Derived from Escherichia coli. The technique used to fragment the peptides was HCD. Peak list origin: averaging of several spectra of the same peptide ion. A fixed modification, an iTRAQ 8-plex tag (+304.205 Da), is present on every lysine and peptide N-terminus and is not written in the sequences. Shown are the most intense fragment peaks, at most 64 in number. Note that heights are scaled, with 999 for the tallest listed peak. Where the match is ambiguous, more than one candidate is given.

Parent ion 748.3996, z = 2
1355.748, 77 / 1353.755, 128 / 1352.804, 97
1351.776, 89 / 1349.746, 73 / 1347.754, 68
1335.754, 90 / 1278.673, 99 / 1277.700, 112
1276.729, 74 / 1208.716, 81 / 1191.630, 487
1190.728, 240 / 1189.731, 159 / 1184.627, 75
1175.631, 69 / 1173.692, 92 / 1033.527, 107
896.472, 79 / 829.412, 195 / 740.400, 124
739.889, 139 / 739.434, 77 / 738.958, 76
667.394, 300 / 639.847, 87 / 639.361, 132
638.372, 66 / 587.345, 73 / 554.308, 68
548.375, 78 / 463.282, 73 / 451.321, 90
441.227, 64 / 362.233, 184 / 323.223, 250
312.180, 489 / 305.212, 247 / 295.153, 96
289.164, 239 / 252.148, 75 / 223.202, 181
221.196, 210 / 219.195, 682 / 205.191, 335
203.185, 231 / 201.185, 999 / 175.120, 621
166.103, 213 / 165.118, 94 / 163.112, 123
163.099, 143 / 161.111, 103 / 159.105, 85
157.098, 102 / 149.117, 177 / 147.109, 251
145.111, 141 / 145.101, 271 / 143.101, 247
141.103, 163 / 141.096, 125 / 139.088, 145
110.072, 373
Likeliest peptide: GTHNDLLEHR (confidence 99%)
Modified residues: only the fixed ones | Theoretical neutral mass: 1494.7846 Da | Bonds covered: 8 of 9 | Species: Escherichia coli | Order not shown by the fragments: N4-D5
Marked peaks:
1355.748, 77 n/a / 1353.755, 128 n/a / 1352.804, 97 n/a
1351.776, 89 n/a / 1349.746, 73 n/a / 1347.754, 68 n/a
1335.754, 90 n/a / 1278.673, 99 n/a / 1277.700, 112 n/a
1276.729, 74 n/a / 1208.716, 81 n/a / 1191.630, 487 n/a
1190.728, 240 n/a / 1189.731, 159 n/a / 1184.627, 75 b8+
1175.631, 69 n/a / 1173.692, 92 n/a / 1033.527, 107 y8+
896.472, 79 y7+ / 829.412, 195 b5+ / 740.400, 124 prec-NH3++ iso1
739.889, 139 prec-NH3++ / 739.434, 77 n/a / 738.958, 76 n/a
667.394, 300 y5+ / 639.847, 87 n/a / 639.361, 132 n/a
638.372, 66 n/a / 587.345, 73 n/a / 554.308, 68 y4+
548.375, 78 n/a / 463.282, 73 b2+ / 451.321, 90 n/a
441.227, 64 y3+ / 362.233, 184 b1+ / 323.223, 250 n/a
312.180, 489 y2+ / 305.212, 247 tag ion / 295.153, 96 y2-NH3+
289.164, 239 n/a / 252.148, 75 n/a / 223.202, 181 n/a
221.196, 210 n/a / 219.195, 682 n/a / 205.191, 335 n/a
203.185, 231 n/a / 201.185, 999 n/a / 175.120, 621 y1+
166.103, 213 n/a / 165.118, 94 n/a / 163.112, 123 n/a
163.099, 143 n/a / 161.111, 103 n/a / 159.105, 85 n/a
157.098, 102 n/a / 149.117, 177 n/a / 147.109, 251 n/a
145.111, 141 n/a / 145.101, 271 n/a / 143.101, 247 n/a
141.103, 163 n/a / 141.096, 125 n/a / 139.088, 145 n/a
110.072, 373 imm H